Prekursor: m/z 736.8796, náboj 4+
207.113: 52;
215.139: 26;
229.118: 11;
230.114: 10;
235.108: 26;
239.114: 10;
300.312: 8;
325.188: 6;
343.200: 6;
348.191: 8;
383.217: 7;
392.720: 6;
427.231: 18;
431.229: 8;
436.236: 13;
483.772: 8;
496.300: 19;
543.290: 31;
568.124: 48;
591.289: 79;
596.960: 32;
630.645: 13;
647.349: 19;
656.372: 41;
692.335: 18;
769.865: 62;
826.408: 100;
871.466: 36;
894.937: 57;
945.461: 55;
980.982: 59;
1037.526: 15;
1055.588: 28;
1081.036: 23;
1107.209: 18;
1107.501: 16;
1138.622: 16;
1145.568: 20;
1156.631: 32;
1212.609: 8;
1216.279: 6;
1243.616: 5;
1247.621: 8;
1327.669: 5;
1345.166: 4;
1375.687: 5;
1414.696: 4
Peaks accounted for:
692.335 y6
591.289 y10(2+)
769.865 y13(2+) +ELD
826.408 y14(2+) +L
894.937 y15(2+) +H
596.960 y15(3+)
945.461 y16(2+) +T
630.645 y16(3+)
980.982 y17(2+) +A
1037.526 y18(2+) +L
1081.036 y19(2+) +S
543.290 b5
656.372 b6 +I
392.720 b7(2+) +Q
871.466 b8 +S
436.236 b8(2+)
1055.588 b10 +LA
1156.631 b11 +T
647.349 b12(2+) +H
427.231 b8-18(2+)
483.772 b9-18(2+)
1138.622 b11-18
207.113 internal FS-28
229.118 internal LD
235.108 internal FS
239.114 internal TH
Interpretation: ARDSLIQSLATHLELDGFERGPFSER, fairly high
PTMs: none; Mass error: +1.8 ppm; Matched intensity: 78%; Bonds covered: 11 of 25; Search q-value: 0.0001; Protein's organism: Mus musculus; Neutral mass: 2943.489 Da

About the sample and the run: The sample was obtained from Mus musculus. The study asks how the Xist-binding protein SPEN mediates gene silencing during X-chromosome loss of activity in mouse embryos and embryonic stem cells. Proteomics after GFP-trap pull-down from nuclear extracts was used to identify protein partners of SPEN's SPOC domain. Conditions of this sample: material: nuclear extract; extract: GFP-trap immunoprecipitate. Protease: trypsin. Spectra were recorded on Q Exactive HF-X using HCD fragmentation.